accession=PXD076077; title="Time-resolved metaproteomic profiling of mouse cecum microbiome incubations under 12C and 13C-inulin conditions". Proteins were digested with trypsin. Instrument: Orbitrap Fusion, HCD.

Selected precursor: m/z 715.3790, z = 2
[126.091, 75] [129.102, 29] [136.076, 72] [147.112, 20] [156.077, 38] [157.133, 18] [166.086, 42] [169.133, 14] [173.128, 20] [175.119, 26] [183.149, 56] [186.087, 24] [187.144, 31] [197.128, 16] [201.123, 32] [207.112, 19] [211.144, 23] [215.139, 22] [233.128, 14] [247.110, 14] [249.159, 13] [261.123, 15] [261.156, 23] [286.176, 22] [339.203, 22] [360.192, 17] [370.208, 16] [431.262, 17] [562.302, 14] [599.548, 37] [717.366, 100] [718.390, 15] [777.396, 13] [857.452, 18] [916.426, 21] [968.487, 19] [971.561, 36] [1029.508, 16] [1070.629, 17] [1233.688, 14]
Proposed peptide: YAPIQSGIMVTIH
Confidence: 0.50
Measured neutral mass: 1428.743 Da
Marked peaks: y1 (156.08), y3 (370.21), y8 (857.45), b7 (717.37), y9-NH3 (968.49), a2 (207.11), int(PIQ) (339.20), imm Y (136.08)